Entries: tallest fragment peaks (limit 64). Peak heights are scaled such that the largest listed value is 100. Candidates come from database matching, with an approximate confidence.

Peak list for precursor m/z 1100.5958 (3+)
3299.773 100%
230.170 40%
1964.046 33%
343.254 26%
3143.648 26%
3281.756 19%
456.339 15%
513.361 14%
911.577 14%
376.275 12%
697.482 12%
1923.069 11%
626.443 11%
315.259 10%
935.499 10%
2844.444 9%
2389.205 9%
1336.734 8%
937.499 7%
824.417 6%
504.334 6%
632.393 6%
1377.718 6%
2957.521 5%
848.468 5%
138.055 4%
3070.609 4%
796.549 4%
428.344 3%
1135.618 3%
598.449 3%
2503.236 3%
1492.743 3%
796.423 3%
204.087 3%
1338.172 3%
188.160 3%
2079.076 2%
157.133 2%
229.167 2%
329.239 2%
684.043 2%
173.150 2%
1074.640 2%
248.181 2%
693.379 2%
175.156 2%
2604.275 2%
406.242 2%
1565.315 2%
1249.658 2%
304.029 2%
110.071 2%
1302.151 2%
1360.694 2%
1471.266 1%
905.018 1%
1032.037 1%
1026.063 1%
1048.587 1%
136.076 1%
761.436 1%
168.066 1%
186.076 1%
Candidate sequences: {"(+229.16)-LIGLAVDYFDGGK(+229.16)DQNSLSSEQQK(+229.16)": "high"}
PTMs: a TMT 6/10/11-plex tag on the N-terminus, a TMT 6/10/11-plex tag on K13 and a TMT 6/10/11-plex tag on K24 | Elemental formula: C137[13C]12H238N33[15N]3O47 | Bonds covered: 21 of 23 | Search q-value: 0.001 | Protein: Lysophospholipid acyltransferase 5 (LPCAT3, Q6P1A2) | Location: 152-175 | Organism: Homo sapiens | Residues the ladder does not order: G11-K13
Interpreted peaks:
immonium Y 136.076
whole tag 230.170
a1 315.259
b1 343.254
y1 376.275
a2 428.344
b2 456.339
y2 504.334
b3 513.361
a4 598.449
b4 626.443
y3 632.393
b5 697.482
y4 761.436
b6 796.549
y5 848.468
b7 911.577
y6 935.499
b15++ 1026.063
y7 1048.587
b8 1074.640
y8 1135.618
y9 1249.658
y19++ 1302.151
b10 1336.734
y10-NH3 1360.694
y10 1377.718
y11 1492.743
b14 1923.069
y14 1964.046
y15 2079.076
y17 2389.205
y22 2844.444
y23 2957.521
p 3299.773

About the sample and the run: Sampled organism(s): Homo sapiens. Biopsies lysed in 8 M urea, homogenized, reduced/alkylated, trypsin digested, TMT-11plex labelled and pooled; offline reverse-phase fractionation (discovery cohort); TiO2 phosphopeptide enrichment; Easy nLC 1200 nanoflow LC on Q Exactive HF-X, HCD; MaxQuant search. Recorded for this sample: material: esophageal biopsy; multiplexed: Barrett's esophagus, paired adjacent normal and non-Barrett's control biopsies. Digestion of the proteins employed trypsin. Data acquired on Q Exactive HF-X. Fragment m/z values are singly charged equivalents where a charge could be assigned, and as recorded otherwise.